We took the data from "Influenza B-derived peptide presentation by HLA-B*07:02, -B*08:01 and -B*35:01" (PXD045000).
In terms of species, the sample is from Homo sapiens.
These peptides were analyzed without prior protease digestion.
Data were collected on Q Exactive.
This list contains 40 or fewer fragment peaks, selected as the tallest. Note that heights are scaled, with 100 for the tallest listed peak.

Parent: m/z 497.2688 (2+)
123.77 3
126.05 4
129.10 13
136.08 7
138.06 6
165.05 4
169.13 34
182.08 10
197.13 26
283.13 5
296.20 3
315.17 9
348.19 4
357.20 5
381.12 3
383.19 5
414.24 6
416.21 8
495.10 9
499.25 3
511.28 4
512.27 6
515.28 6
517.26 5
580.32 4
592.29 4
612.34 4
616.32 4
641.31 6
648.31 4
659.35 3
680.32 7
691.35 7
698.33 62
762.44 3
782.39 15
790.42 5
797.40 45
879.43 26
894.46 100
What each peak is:
imm. Y	136.08
a2	169.13
y1	182.08
b2	197.13
y2	283.13
b3	296.20
internal-GEK	315.17
internal-PVGE	383.19
internal-VGEK	414.24
internal-GEKT	416.21
internal-PVGEK	511.28
y4	512.27
y5	641.31
y6-H2O	680.32
y6	698.33
y7	797.40
y8	894.46
Possible peptides:
  VPVGEKTTY	0.99
Calculated monoisotopic mass: 992.5179 Da
Error: +5.2 ppm
Bond coverage: 7 of 8
Taxon: Homo sapiens